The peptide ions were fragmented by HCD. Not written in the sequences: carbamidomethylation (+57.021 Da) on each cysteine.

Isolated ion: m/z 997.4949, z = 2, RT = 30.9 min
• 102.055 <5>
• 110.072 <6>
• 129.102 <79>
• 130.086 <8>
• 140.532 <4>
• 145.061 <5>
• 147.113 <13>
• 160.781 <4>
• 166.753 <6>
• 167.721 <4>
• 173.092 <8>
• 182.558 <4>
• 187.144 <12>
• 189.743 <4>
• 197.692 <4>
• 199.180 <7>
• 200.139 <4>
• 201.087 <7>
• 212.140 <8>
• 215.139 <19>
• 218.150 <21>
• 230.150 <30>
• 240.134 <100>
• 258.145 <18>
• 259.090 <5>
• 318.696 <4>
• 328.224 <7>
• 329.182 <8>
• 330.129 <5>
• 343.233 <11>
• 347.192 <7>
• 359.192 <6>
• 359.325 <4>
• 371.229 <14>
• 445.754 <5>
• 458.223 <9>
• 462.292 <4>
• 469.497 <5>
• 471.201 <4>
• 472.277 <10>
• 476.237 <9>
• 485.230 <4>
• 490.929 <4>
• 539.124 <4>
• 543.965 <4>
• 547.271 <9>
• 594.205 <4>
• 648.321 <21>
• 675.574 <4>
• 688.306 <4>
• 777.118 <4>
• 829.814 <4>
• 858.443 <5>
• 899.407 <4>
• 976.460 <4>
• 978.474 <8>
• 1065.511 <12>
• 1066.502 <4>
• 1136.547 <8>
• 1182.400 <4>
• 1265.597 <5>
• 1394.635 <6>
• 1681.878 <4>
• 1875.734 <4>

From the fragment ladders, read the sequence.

The precursor ion at m/z 997.4949 carries charge 2+, so its neutral mass is 1992.975 Da.

y ladder as read from the C-terminus, with water plus a proton (19.018) as the base:
y1 147.113: +128.095 = K
y2 218.150: +71.037 = A
y3 347.192: +129.042 = E
y4 476.237: +129.045 = E
y5 547.271: +71.034 = A
y6 648.321: +101.050 = T
y? 978.474: +330.153 = residues left unassigned
y? 1065.511: +87.037 = S
y? 1136.547: +71.036 = A
y? 1265.597: +129.050 = E
y? 1394.635: +129.038 = E
From the final y ion to the whole peptide (MH+): 599.35 = residues left unassigned

The b series is read from the N-terminus and starts from a proton (1.007):
b? 145.061: +144.054 = a gap that may be G + S (this step gives no order)
b? 258.145: +113.084 = L/I
b? 371.229: +113.084 = L/I
b? 472.277: +101.048 = T

Across the two ladders, b 472.277 to the complement of y 1394.635: 128.08 = K

What the steps support is (144.054 Da)LLTKEEAS(330.153 Da)TAEEAK; they leave the rest open. L is written for L/I.

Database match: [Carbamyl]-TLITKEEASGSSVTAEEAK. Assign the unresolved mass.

The gap of 144.054 is [Carbamyl]-T, calculated 144.053.
The gap of 330.153 is GSSV, calculated 330.154.
Calculated mass 1992.985 Da; observed 1992.975 Da.

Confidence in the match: near certain
Peak identities:
| m/z | ion |
|---|---|
| 102.055 | imm E |
| 129.102 | y1-H2O |
| 130.086 | y1-NH3 |
| 145.061 | b1 |
| 147.113 | y1 |
| 173.092 | TA internal |
| 187.144 | IT-CO internal |
| 200.139 | y2-H2O |
| 201.087 | EA internal |
| 215.139 | IT internal |
| 218.150 | y2 |
| 230.150 | a2 |
| 240.134 | b2-H2O |
| 258.145 | b2 |
| 328.224 | LIT internal |
| 329.182 | y3-H2O |
| 330.129 | EEA internal |
| 343.233 | a3 |
| 347.192 | y3 |
| 359.192 | TKE internal |
| 371.229 | b3 |
| 458.223 | y4-H2O |
| 472.277 | b4 |
| 476.237 | y4 |
| 547.271 | y5 |
| 648.321 | y6 |
| 978.474 | y10 |
| 1065.511 | y11 |
| 1136.547 | y12 |
| 1265.597 | y13 |
| 1394.635 | y14 |